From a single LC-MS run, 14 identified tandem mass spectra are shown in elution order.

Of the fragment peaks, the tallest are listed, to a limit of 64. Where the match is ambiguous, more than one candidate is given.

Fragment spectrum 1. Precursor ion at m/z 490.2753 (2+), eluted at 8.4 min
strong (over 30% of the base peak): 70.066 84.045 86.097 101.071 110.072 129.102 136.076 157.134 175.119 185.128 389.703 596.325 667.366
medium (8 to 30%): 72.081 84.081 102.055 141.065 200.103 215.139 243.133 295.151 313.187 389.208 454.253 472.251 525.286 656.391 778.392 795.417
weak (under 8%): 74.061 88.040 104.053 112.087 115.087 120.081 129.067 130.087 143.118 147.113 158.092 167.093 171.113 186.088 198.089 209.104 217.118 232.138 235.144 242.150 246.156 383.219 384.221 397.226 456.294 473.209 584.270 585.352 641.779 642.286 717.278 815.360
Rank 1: ALQAAAAHAR
Confidence: 0.99
Elemental formula: C41H70N16O12
Precursor error: +0.1 ppm
Source protein: Non-ribosomal peptide synthetase (MXAN_1291, Q1DCS5)
Position in protein: 1567-1576
Labelled peaks: 175.119 [y1]; 246.156 [y2]; 383.219 [y3]; 454.253 [y4]; 525.286 [y5]; 596.325 [y6]; 667.366 [y7]; 795.417 [y8]; 185.128 [b2]; 313.187 [b3]; 384.221 [b4]; 158.092 [y1-NH3]; 778.392 [y8-NH3]; 389.703 [y8-NH3^2+]; 157.134 [a2]; 200.103 [int QA]; 209.104 [int AH]; 242.150 [int LQ]; 84.045 [imm. Q-NH3]; 86.097 [imm. L/I]; 101.071 [imm. Q]; 110.072 [imm. H]; 112.087 [imm. R-NH3]

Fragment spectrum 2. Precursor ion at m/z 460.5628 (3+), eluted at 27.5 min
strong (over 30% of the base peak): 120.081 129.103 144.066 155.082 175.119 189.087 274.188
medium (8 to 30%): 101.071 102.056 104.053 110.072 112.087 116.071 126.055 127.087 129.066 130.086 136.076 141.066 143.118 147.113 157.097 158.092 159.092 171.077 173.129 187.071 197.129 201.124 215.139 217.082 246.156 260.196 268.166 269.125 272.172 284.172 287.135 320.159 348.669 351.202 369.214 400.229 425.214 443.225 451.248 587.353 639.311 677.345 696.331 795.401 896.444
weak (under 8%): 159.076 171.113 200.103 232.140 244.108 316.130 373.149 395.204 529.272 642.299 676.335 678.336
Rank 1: DTPGLTVGPEEHK
Confidence: 0.90
Elemental formula: C59H94N16O22
Precursor error: -4.6 ppm
Source protein: Acyl-CoA dehydrogenase (MXAN_5616, Q1D0R8)
Position in protein: 217-229
Labelled peaks: 147.113 [y1]; 284.172 [y2]; 639.311 [y5]; 320.159 [y5^2+]; 696.331 [y6]; 348.669 [y6^2+]; 795.401 [y7]; 896.444 [y8]; 217.082 [b2]; 129.103 [y1-H2O]; 130.086 [y1-NH3]; 395.204 [y3-H2O]; 189.087 [a2]; 268.166 [int PGL]; 369.214 [int TPGL]; 102.056 [imm. E]; 110.072 [imm. H]

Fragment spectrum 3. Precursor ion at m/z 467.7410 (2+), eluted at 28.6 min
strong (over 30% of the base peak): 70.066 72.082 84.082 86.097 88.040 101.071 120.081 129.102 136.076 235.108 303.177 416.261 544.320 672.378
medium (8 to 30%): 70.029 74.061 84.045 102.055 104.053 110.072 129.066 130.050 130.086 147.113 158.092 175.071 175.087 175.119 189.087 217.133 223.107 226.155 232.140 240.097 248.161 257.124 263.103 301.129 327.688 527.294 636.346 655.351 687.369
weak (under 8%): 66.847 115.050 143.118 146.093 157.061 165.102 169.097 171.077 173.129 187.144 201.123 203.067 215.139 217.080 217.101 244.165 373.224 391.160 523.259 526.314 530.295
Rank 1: DFQQIAGR
Confidence: 0.99
Elemental formula: C40H63N13O13
Precursor error: +0.7 ppm
Source protein: DEAD/DEAH box helicase (MXAN_4573, Q1D3N2)
Position in protein: 361-368
Labelled peaks: 175.119 [y1]; 232.140 [y2]; 303.177 [y3]; 416.261 [y4]; 544.320 [y5]; 672.378 [y6]; 263.103 [b2]; 391.160 [b3]; 158.092 [y1-NH3]; 527.294 [y5-NH3]; 655.351 [y6-NH3]; 88.040 [a1]; 235.108 [a2]; 129.066 [int AG]; 257.124 [int QQ]; 84.045 [imm. Q-NH3]; 86.097 [imm. L/I]; 101.071 [imm. Q]; 120.081 [imm. F]

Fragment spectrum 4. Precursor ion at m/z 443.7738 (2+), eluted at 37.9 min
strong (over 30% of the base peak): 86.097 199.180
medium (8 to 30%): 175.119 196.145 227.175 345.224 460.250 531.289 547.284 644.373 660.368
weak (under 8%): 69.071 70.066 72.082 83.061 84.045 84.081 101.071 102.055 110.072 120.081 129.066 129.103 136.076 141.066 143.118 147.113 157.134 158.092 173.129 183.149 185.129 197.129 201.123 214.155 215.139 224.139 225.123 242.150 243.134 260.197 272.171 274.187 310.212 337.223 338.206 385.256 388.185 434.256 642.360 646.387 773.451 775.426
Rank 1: ILLSGEVR
Confidence: 0.99
Elemental formula: C39H71N11O12
Precursor error: +5.3 ppm
Source protein: Adventurous gliding motility protein AgmK (agmK, Q1D2V1)
Position in protein: 1110-1117
Labelled peaks: 175.119 [y1]; 274.187 [y2]; 460.250 [y4]; 547.284 [y5]; 660.368 [y6]; 773.451 [y7]; 227.175 [b2]; 158.092 [y1-NH3]; 642.360 [y6-H2O]; 199.180 [a2]; 173.129 [int LS-CO]; 201.123 [int LS]; 72.082 [imm. V]; 84.045 [imm. E-H2O]; 86.097 [imm. L/I]; 102.055 [imm. E]

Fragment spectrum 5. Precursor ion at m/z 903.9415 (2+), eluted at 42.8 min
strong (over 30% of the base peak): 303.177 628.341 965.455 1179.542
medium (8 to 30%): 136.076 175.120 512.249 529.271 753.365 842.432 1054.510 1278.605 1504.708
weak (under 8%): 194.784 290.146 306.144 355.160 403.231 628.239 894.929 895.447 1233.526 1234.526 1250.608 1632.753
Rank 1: AAYFSGRPDVDVPEQR
Confidence: 0.90
Elemental formula: C79H119N23O26
Precursor error: -0.7 ppm
Source protein: Phosphoglucomutase (pgm, Q1D2S8)
Position in protein: 23-38
Labelled peaks: 175.120 [y1]; 303.177 [y2]; 529.271 [y4]; 628.341 [y5]; 842.432 [y7]; 1054.510 [y9]; 306.144 [b3]; 753.365 [b7]; 965.455 [b9]; 1179.542 [b11]; 1278.605 [b12]; 1504.708 [b14]; 1632.753 [b15]; 512.249 [y4-NH3]; 1250.608 [y11-NH3]; 894.929 [precursor-H2O^2+]; 355.160 [int PEQ]; 136.076 [imm. Y]

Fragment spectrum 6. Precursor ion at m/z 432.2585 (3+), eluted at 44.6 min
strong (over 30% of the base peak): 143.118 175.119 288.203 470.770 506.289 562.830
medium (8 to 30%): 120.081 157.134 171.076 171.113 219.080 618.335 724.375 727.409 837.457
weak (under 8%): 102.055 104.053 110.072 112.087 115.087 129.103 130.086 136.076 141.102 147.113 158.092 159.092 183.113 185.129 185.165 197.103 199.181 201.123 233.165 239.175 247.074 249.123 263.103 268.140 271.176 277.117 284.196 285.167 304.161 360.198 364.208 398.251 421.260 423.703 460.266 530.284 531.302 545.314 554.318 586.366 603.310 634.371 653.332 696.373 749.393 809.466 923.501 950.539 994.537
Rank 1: GLLAGRPNVELR
Confidence: 0.99
Elemental formula: C56H99N19O16
Precursor error: +1.5 ppm
Source protein: Conserved domain protein (MXAN_2605, Q1D949)
Position in protein: 77-88
Labelled peaks: 175.119 [y1]; 288.203 [y2]; 727.409 [y6]; 364.208 [y6^2+]; 470.770 [y8^2+]; 506.289 [y9^2+]; 562.830 [y10^2+]; 171.113 [b2]; 284.196 [b3]; 158.092 [y1-NH3]; 271.176 [y2-NH3]; 923.501 [y8-NH3]; 994.537 [y9-NH3]; 554.318 [y10-NH3^2+]; 143.118 [a2]; 157.134 [int LA-CO]; 185.129 [int LA]; 285.167 [int AGR]; 398.251 [int LAGR]; 102.055 [imm. E]; 112.087 [imm. R-NH3]

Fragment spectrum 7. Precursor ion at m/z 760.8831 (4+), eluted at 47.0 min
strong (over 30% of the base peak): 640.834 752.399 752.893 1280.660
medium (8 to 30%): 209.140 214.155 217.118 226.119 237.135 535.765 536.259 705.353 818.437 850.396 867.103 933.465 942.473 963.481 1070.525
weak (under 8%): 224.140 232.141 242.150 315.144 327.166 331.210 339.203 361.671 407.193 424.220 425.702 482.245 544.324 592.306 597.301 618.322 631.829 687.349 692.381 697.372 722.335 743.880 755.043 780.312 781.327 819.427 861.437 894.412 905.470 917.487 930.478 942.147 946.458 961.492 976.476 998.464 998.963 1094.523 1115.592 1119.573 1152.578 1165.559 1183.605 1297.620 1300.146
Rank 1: HVNGQWQIMAGQNTDVKPRPQAAAPQTP
Confidence: 0.90
Elemental formula: C131H206N42O40S
Precursor error: -2.1 ppm
Source protein: DUF4440 domain-containing protein (MXAN_4269, Q1D4H9)
Position in protein: 144-171
Labelled peaks: 217.118 [y2]; 237.135 [b2]; 536.259 [b5]; 722.335 [b6]; 361.671 [b6^2+]; 850.396 [b7]; 425.702 [b7^2+]; 963.481 [b8]; 482.245 [b8^2+]; 1094.523 [b9]; 1165.559 [b10]; 1300.146 [b24^2+]; 867.103 [b24^3+]; 942.147 [b26^3+]; 327.166 [y3-H2O]; 424.220 [y4-H2O]; 1115.592 [y11-H2O]; 946.458 [b8-NH3]; 209.140 [a2]
Probable co-eluting peptide: QLPLHDLSASEVGR (2+, m/z 761.41): 232.141 [y2]; 242.150 [b2]; 331.210 [y3]; 339.203 [b3]; 618.322 [y6]; 705.353 [y7]; 818.437 [y8]; 933.465 [y9]; 1070.525 [y10]; 1183.605 [y11]; 1280.660 [y12]

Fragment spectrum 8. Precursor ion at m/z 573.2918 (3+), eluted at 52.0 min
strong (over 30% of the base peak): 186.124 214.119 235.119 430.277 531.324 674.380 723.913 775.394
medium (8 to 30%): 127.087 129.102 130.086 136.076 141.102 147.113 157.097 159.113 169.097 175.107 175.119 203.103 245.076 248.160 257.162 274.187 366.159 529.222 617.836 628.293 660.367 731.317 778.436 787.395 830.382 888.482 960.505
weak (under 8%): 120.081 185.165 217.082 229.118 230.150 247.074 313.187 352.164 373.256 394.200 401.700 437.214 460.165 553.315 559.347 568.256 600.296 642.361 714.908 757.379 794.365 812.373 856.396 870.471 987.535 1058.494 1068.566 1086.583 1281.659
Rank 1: TTPHMYVIDETGVVR
Confidence: 0.99
Elemental formula: C75H120N20O24S
Precursor error: +1.8 ppm
Source protein: Thioredoxin domain-containing protein (MXAN_0290, Q1DFK3)
Position in protein: 130-144
Labelled peaks: 175.119 [y1]; 274.187 [y2]; 373.256 [y3]; 430.277 [y4]; 531.324 [y5]; 660.367 [y6]; 775.394 [y7]; 888.482 [y8]; 1281.659 [y11]; 203.103 [b2]; 437.214 [b4]; 568.256 [b5]; 731.317 [b6]; 366.159 [b6^2+]; 830.382 [b7]; 1058.494 [b9]; 257.162 [y2-NH3]; 642.361 [y6-H2O]; 757.379 [y7-H2O]; 870.471 [y8-H2O]; 812.373 [b7-H2O]; 175.107 [a2]; 529.222 [int PHMY]; 628.293 [int PHMYV]; 136.076 [imm. Y]

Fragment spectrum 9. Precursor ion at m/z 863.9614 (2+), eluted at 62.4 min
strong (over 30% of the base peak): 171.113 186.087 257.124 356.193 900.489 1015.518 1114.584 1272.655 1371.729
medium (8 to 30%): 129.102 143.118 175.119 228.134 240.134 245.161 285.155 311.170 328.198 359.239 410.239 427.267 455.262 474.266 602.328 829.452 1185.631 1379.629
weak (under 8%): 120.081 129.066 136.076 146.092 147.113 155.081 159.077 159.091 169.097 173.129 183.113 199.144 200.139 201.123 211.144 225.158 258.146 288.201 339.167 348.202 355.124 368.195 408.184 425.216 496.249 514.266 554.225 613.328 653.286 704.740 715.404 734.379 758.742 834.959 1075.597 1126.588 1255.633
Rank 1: VAGQVSAVDANLQDALR
Confidence: 0.99
Elemental formula: C72H123N23O26
Precursor error: +4.2 ppm
Source protein: Putative cysteine ligase BshC (bshC, Q1CZ49)
Position in protein: 457-473
Labelled peaks: 175.119 [y1]; 288.201 [y2]; 359.239 [y3]; 474.266 [y4]; 602.328 [y5]; 715.404 [y6]; 829.452 [y7]; 900.489 [y8]; 1015.518 [y9]; 1114.584 [y10]; 1185.631 [y11]; 1272.655 [y12]; 1371.729 [y13]; 171.113 [b2]; 228.134 [b3]; 356.193 [b4]; 455.262 [b5]; 613.328 [b7]; 1255.633 [y12-NH3]; 339.167 [b4-NH3]; 143.118 [a2]; 200.139 [a3]; 328.198 [a4]; 427.267 [a5]; 129.066 [int AG]; 159.077 [int SA]; 186.087 [int GQ]; 240.134 [int VSA-H2O]; 257.124 [int AGQ]; 258.146 [int VSA]; 285.155 [int GQV]

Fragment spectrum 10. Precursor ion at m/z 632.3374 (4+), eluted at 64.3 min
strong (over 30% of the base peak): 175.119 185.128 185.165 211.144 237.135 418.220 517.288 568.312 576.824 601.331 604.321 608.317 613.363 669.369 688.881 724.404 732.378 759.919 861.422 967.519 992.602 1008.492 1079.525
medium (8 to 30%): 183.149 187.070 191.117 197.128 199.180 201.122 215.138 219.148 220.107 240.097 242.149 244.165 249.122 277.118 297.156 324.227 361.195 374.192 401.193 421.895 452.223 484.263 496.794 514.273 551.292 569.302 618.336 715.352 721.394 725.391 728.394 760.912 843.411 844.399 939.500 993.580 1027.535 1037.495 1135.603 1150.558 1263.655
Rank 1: VHHARPPATPAQIAAFEQSVGWR
Confidence: 0.90
Elemental formula: C114H172N36O30
Precursor error: +6.5 ppm
Source protein: Knr4/Smi1-like domain-containing protein (MXAN_6559, Q1CY42)
Position in protein: 13-35
Labelled peaks: 175.119 [y1]; 361.195 [y2]; 418.220 [y3]; 517.288 [y4]; 604.321 [y5]; 732.378 [y6]; 861.422 [y7]; 1008.492 [y8]; 1079.525 [y9]; 1150.558 [y10]; 237.135 [b2]; 374.192 [b3]; 601.331 [b5]; 967.519 [b9]; 484.263 [b9^2+]; 1135.603 [b11]; 568.312 [b11^2+]; 421.895 [b12^3+]; 688.881 [b13^2+]; 724.404 [b14^2+]; 759.919 [b15^2+]; 401.193 [y3-NH3]; 715.352 [y6-NH3]; 843.411 [y7-H2O]; 844.399 [y7-NH3]; 1263.655 [precursor^2+]; 185.128 [int IA]; 242.149 [int QI]; 249.122 [int FE-CO]; 277.118 [int FE]; 297.156 [int PAQ]

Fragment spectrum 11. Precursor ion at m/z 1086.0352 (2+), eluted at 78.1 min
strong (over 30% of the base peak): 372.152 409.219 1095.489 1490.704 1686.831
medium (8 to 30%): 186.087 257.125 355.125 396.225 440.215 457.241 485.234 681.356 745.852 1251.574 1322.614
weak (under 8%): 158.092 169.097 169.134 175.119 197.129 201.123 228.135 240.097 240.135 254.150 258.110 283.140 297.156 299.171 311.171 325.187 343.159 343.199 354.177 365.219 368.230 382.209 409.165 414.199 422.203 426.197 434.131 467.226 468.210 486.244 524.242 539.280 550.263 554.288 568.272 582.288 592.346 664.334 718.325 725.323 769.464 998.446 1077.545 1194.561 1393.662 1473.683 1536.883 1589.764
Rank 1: NAADLPVPAAGVPC[+57.0215]ISNDSFR
Confidence: 0.99
Elemental formula: C93H147N27O31S
Precursor error: +3.7 ppm
Source protein: Type IV major pilin protein PilA (pilA, Q59589)
Position in protein: 101-121
Labelled peaks: 175.119 [y1]; 409.219 [y3]; 524.242 [y4]; 725.323 [y6]; 998.446 [y8]; 1095.489 [y9]; 1194.561 [y10]; 1251.574 [y11]; 1322.614 [y12]; 1393.662 [y13]; 1490.704 [y14]; 745.852 [y14^2+]; 1589.764 [y15]; 1686.831 [y16]; 186.087 [b2]; 257.125 [b3]; 372.152 [b4]; 485.234 [b5]; 582.288 [b6]; 681.356 [b7]; 1473.683 [y14-NH3]; 240.097 [b3-NH3]; 355.125 [b4-NH3]; 467.226 [b5-H2O]; 468.210 [b5-NH3]; 664.334 [b7-NH3]; 158.092 [a2]; 457.241 [a5]; 169.097 [int PA]; 169.134 [int PV-CO]; 197.129 [int PV]; 201.123 [int IS]; 228.135 [int AGV]; 240.135 [int PAA]; 254.150 [int GVP]; 258.110 [int AAD]; 297.156 [int PAAG]; 299.171 [int AAGV]; 325.187 [int AGVP]; 365.219 [int PVPA]; 396.225 [int PAAGV]

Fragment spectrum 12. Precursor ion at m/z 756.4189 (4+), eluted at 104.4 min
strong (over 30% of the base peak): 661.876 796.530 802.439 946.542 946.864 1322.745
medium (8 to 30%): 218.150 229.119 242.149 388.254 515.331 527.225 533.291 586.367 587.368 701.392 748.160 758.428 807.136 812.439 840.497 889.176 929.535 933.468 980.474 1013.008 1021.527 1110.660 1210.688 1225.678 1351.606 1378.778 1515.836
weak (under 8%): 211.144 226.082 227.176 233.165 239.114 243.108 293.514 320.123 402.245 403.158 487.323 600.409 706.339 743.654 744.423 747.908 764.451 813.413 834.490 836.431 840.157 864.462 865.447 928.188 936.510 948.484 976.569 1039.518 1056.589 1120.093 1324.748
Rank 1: GQGDFVQAIRPLLPAHPDWQPVLVGLAK
Confidence: 0.99
Elemental formula: C141H220N38O36
Precursor error: -2.9 ppm
Source protein: Lipopolysaccharide core biosynthesis mannosyltransferase (MXAN_4713, Q1D398)
Position in protein: 171-198
Labelled peaks: 218.150 [y2]; 388.254 [y4]; 487.323 [y5]; 600.409 [y6]; 796.530 [y8]; 1110.660 [y10]; 1225.678 [y11]; 1322.745 [y12]; 661.876 [y12^2+]; 764.451 [y21^3+]; 807.136 [y22^3+]; 840.157 [y23^3+]; 889.176 [y24^3+]; 946.542 [y26^3+]; 243.108 [b3]; 1324.748 [y24-NH3^2+]; 226.082 [b3-NH3]; 948.484 [b18-NH3^2+]; 242.149 [int GLA]; 320.123 [int GDF]; 527.225 [int PDWQ]; 840.497 [y23^3+ M+1]
Probable co-eluting peptide: STWNFHLGGEYGITDALQVR (3+, m/z 755.37): 402.245 [y3]; 515.331 [y4]; 586.367 [y5]; 701.392 [y6]; 802.439 [y7]

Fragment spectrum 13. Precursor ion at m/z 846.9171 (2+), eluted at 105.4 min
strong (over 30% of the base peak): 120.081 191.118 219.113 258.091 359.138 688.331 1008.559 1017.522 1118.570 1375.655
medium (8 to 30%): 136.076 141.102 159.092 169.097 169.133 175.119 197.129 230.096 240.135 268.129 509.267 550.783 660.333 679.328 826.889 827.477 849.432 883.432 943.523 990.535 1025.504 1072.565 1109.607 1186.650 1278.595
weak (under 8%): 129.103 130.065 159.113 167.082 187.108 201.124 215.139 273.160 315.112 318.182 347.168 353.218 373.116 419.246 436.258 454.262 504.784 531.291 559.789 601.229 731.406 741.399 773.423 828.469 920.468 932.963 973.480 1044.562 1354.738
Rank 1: AFVPC[+57.0215]TPAGIMEMLR
Confidence: 0.99
Elemental formula: C74H121N19O20S3
Precursor error: -0.1 ppm
Source protein: Bifunctional protein FolD 1 (folD1, Q1DA76)
Position in protein: 136-150
Labelled peaks: 175.119 [y1]; 419.246 [y3]; 679.328 [y5]; 849.432 [y7]; 920.468 [y8]; 1017.522 [y9]; 509.267 [y9^2+]; 1118.570 [y10]; 559.789 [y10^2+]; 1278.595 [y11]; 1375.655 [y12]; 688.331 [y12^2+]; 219.113 [b2]; 318.182 [b3]; 550.783 [y10-H2O^2+]; 191.118 [a2]; 141.102 [int PA-CO]; 169.097 [int PA]; 169.133 [int VP-CO]; 197.129 [int VP]; 230.096 [int PC[+57.0215]-CO]; 258.091 [int PC[+57.0215]]; 359.138 [int PC[+57.0215]T]; 120.081 [imm. F]
Probable co-eluting peptide: MVC[+57.0215]DNPYPC[+57.0215]DLDLGLIEAIGDR (3+, m/z 846.06): 347.168 [y3]; 531.291 [y5]; 660.333 [y6]; 943.523 [y9]

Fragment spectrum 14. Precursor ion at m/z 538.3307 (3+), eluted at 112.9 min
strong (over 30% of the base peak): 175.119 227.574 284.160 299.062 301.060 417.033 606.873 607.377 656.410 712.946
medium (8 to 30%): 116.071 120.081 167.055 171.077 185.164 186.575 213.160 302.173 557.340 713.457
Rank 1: STLVVLVSALLGRER
Confidence: 0.90
Elemental formula: C71H129N21O21
Precursor error: +1.9 ppm
Source protein: S-adenosylmethionine:tRNA ribosyltransferase-isomerase (queA, Q1D3B3)
Position in protein: 331-345
Labelled peaks: 175.119 [y1]; 557.340 [y10^2+]; 606.873 [y11^2+]; 656.410 [y12^2+]; 712.946 [y13^2+]; 302.173 [b3]; 171.077 [b2-H2O]; 284.160 [b3-H2O]; 185.164 [int LV-CO]; 213.160 [int LV]; 607.377 [y11^2+ M+1]

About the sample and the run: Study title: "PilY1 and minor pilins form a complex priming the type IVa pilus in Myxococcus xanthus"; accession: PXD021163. The specimen is from Myxococcus xanthus DK 1622. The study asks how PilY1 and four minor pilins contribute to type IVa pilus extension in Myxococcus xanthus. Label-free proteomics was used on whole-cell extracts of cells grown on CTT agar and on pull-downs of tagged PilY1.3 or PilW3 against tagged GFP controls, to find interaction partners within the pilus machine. Digest: trypsin. The instrument used was Q Exactive.